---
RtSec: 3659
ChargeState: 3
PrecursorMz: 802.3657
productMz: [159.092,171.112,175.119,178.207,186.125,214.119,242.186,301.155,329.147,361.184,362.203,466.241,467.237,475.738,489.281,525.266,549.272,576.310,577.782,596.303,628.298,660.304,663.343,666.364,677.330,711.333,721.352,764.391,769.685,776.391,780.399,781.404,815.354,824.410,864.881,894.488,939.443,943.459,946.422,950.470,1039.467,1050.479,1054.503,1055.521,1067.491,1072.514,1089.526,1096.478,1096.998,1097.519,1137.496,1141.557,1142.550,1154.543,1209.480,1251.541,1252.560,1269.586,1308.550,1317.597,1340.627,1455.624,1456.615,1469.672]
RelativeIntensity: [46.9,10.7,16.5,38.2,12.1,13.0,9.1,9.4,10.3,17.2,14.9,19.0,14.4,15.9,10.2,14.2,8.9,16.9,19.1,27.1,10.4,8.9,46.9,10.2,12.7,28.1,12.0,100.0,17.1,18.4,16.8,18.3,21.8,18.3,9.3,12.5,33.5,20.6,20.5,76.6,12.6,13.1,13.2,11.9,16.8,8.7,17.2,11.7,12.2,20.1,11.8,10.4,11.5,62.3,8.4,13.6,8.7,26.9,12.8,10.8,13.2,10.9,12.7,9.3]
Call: VNDGKYVC(cam)EADGFWTSSKGER
Certainty: high
Formula: C103H153N29O36S
Monoisotopic mass: 2404.0754 Da
Cleavages seen: 17 of 20
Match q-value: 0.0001
Observed mass: 2404.075 Da
Order not shown by the fragments: V1-N2, G4-K5, G19-E20
Annotated peaks: 159.092 = Imm-W, 175.119 = y1, 186.125 = a2, 214.119 = b2, 301.155 = a3, 329.147 = b3, 361.184 = y3, 475.738 = y8²⁺, 489.281 = y4, 549.272 = y9²⁺, 576.310 = y5, 577.782 = y10²⁺, 660.304 = b6-NH3, 663.343 = y6, 677.330 = b6, 764.391 = y7, 776.391 = b7, 815.354 = y14²⁺, 864.881 = y15²⁺, 946.422 = y16²⁺, 950.470 = y8, 1096.478 = y19²⁺, 1251.541 = b11, 1252.560 = y11-NH3, 1269.586 = y11, 1308.550 = b12, 1340.627 = y12, 1455.624 = b13, 1456.615 = b13+i, 1469.672 = y13

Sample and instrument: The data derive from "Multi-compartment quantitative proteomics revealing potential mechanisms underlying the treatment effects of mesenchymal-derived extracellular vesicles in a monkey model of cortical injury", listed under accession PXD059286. The specimen is from Macaca mulatta. Sample conditions: material: depleted plasma; health: cortical injury of primary motor cortex; time: 14 days after injury (before second infusion). Proteins were cut into peptides with trypsin. Fragment spectra were generated by HCD and measured on Orbitrap Fusion Lumos.